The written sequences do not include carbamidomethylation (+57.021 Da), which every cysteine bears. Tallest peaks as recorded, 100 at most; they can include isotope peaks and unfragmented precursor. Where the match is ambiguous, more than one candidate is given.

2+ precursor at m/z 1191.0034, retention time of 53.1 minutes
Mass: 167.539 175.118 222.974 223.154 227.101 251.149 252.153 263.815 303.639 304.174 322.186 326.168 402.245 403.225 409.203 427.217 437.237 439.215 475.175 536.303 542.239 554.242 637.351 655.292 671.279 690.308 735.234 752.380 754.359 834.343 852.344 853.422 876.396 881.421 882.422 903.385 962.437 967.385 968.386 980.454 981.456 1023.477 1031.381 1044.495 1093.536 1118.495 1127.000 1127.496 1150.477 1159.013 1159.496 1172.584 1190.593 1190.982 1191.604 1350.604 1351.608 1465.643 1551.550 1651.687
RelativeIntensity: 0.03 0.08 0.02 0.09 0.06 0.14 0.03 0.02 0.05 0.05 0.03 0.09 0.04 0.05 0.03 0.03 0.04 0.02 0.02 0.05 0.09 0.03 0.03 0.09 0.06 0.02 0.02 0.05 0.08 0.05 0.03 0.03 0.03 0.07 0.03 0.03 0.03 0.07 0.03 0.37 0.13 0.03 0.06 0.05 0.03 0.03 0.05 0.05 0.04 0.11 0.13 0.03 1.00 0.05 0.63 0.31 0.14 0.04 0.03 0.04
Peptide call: HLANM[Oxidation]M[Oxidation]GEDPETFTQEDIDR (prob. 90%)
Elemental formula: C97H149N27O39S2
Calculated mass: 2379.9947 Da
Intensity explained: 23%
Cleavages seen: 9 of 19
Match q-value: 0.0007
From protein: Small ribosomal subunit protein uS9m (MRPS9, P82933)
Taxon: Homo sapiens
Precursor neutral mass: 2379.992 Da
Stretches of unproven order: H1-L2, N4-M6, G7-E8, P10-T12, T14-D17, I18-D19
Fragment annotation: 175.12 y1 | 403.23 y3 | 876.40 y7 | 1023.48 y8 | 1350.60 y11 | 1465.64 y12 | 1651.69 y14 | 251.15 b2 | 322.19 b3 | 1031.38 b9 | 304.17 b3-H2O | 967.39 b9-CH4SO | 223.15 a2 | 252.15 b2 isotope | 968.39 b9-CH4SO isotope | 1351.61 y11 isotope

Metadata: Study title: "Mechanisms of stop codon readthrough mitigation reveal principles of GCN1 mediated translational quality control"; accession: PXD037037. The study covers Caenorhabditis elegans and Homo sapiens. The digest was prepared with trypsin. Acquisition: HCD on Q Exactive HF.